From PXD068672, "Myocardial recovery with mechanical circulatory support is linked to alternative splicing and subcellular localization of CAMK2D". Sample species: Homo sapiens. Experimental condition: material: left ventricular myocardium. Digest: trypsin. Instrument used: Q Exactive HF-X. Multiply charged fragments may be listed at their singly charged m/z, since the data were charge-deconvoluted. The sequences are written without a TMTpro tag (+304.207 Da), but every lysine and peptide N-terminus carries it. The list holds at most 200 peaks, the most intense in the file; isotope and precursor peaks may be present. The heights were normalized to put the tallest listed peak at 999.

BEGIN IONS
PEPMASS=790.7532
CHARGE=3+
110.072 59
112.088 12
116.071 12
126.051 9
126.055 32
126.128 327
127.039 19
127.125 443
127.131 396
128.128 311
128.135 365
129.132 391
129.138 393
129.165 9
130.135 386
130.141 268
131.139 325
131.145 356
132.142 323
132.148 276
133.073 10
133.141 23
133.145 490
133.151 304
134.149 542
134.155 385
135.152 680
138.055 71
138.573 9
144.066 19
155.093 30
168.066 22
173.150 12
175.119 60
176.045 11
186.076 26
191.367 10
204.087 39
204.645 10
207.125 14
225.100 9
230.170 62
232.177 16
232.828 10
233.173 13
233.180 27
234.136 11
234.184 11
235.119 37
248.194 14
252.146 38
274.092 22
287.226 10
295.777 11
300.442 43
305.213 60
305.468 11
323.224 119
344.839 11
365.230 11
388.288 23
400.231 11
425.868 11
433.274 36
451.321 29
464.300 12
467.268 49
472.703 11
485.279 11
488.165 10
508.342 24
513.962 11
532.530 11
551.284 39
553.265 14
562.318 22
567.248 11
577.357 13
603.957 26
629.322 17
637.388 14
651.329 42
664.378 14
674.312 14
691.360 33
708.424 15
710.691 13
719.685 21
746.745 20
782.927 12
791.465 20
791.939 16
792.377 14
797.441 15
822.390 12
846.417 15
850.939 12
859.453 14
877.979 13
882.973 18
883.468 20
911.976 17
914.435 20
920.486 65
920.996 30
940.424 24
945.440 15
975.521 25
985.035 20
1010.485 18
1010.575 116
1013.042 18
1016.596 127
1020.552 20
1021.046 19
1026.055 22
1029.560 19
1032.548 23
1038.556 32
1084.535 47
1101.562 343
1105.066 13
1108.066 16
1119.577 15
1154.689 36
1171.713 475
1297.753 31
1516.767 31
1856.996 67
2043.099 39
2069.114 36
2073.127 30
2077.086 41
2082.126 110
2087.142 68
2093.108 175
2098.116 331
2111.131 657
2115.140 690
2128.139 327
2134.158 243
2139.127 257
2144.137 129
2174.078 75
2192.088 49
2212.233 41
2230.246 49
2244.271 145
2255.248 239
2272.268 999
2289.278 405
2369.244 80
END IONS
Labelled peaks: y1 451.32; y2 508.34; y3 637.39; y4 708.42; y8 1171.71; b1 433.27; b2 562.32; b3 691.36; b5 975.52; b6 1032.55; y8-17 1154.69; y8-18^2 577.36; y10-98 1297.75; b7-98 1101.56; b7-98^2 551.28; b11-98^2 782.93; b13-98^2 882.97; imm R-17 112.09; tag ion 305.21; tag reporter 126.13; tag reporter 127.13; tag reporter 127.13; tag reporter 128.13; tag reporter 128.14; tag reporter 129.13; tag reporter 129.14; tag reporter 130.14; tag reporter 130.14; tag reporter 131.14; tag reporter 131.15; tag reporter 132.14; tag reporter 132.15; tag reporter 133.14; tag reporter 133.15; tag reporter 133.15; tag reporter 134.15; tag reporter 134.16; tag reporter 135.15; b13-98^2 iso1 883.47
Proposed peptide: QEEQRGS(+79.97)PPLRAEGK, very strong
PTMs: phosphorylation on S7
Molecular formula: C85[13C]14H167N26[15N]4O34P
Monoisotopic mass: 2369.2350 Da
Matched intensity: 53%
Backbone bonds with an ion: 10 of 14
Protein: Ganglioside-induced differentiation-associated protein 1 (GDAP1, Q8TB36)
Species: Homo sapiens
Order taken from the database: Q4-R5, P8-R11